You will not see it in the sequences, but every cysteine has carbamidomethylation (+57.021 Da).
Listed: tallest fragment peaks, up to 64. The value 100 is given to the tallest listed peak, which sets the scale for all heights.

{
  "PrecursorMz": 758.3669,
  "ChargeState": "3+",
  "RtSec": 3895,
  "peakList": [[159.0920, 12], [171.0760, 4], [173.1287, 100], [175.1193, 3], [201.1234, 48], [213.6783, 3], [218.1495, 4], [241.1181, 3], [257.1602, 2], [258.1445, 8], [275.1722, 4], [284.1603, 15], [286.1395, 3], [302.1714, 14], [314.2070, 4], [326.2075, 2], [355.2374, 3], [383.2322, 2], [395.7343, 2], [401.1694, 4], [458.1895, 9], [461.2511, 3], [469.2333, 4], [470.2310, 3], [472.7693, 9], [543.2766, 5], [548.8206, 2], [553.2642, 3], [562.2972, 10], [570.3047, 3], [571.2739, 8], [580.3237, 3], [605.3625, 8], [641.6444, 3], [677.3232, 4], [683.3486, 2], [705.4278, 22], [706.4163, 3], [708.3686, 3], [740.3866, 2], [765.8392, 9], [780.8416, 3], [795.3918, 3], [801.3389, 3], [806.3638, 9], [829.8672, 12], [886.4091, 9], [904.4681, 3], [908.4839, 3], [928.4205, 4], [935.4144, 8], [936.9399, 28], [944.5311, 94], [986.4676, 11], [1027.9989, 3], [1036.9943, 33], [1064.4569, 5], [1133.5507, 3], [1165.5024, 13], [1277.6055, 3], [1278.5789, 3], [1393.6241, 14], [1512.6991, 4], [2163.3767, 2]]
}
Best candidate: SITVTLGAHN(+0.98)ITEEEDTWQK
Confidence: 99%
Chemical formula: C98H153N25O37 | Precursor error: -3.1 ppm | Intensity explained: 62% | Bond coverage: 16 of 19 | Protein: Chymase (CMA1, P23946) | Protein's organism: Homo sapiens | Measured neutral mass: 2272.079 Da
Peak assignments:
173.1287  a2
201.1234  b2
1036.9943  y18++
936.9399  y16++
284.1603  b3-H2O
302.1714  b3
1393.6241  y11
1165.5024  y9
829.8672  y14++
159.0920  Imm-W
986.4676  y17++
562.2972  y4
765.8392  y12++
886.4091  y15++
806.3638  y6
258.1445  y2-NH3
935.4144  y7
1064.4569  y8
677.3232  y5
314.2070  internal-ITV
928.4205  y16-NH3++
275.1722  y2
461.2511  y3
1278.5789  y10
1027.9989  y18-H2O++
383.2322  b4-H2O
257.1602  y2-H2O

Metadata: Sampled organism(s): Homo sapiens. Sample conditions: material: lung tissue; clinical group: adjacent non-malignant lung tissue; method: nanoLC-MS/MS, Q Exactive Plus, data-dependent, label-free. Digestion: trypsin. Fragmented using HCD.